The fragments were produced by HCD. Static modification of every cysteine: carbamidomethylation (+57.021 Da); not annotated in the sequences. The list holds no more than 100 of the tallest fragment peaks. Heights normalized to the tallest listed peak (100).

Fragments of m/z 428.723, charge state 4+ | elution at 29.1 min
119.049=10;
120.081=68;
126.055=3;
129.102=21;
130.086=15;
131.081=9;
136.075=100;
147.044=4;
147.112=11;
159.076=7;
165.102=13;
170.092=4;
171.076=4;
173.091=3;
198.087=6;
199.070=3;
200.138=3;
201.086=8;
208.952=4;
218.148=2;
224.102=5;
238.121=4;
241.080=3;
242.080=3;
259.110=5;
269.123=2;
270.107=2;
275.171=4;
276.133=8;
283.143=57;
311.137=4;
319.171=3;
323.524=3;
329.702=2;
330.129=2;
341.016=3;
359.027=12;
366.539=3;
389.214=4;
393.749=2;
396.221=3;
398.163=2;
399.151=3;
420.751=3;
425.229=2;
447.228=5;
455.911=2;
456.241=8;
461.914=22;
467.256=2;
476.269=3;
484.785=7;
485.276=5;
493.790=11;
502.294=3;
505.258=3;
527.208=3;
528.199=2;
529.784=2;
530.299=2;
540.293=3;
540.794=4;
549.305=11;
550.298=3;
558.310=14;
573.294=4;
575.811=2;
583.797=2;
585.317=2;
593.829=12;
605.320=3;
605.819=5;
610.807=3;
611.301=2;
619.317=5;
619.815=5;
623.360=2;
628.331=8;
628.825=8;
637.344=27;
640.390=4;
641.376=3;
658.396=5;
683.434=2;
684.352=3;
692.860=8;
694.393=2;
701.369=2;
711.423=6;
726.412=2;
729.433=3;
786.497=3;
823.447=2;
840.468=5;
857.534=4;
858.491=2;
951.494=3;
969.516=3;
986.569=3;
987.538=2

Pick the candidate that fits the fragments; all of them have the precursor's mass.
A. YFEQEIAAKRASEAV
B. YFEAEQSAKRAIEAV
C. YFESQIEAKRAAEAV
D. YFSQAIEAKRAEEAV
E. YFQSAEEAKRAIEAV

(E)
The b and y ion matches total 2 for A, 8 for B, 3 for C, 6 for D and 15 for E.

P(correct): 90%
Matched peaks:
y5: 502.29
y6: 658.40
y6++: 329.70
y7: 786.50
y7++: 393.75
y8: 857.53
y9: 986.57
y9++: 493.79
y10++: 558.31
y11++: 593.83
y11+++: 396.22
y12++: 637.34
y12+++: 425.23
y13++: 701.37
b2: 311.14
y6-H2O: 640.39
y6-NH3: 641.38
y8-NH3++: 420.75
y9-H2O++: 484.79
y9-NH3++: 485.28
y10-H2O++: 549.31
y11-NH3++: 585.32
y12-H2O++: 628.33
y12-NH3++: 628.83
y13-NH3++: 692.86
a2: 283.14
int. SA-CO: 131.08
int. SA: 159.08
F immonium: 120.08
Y immonium: 136.08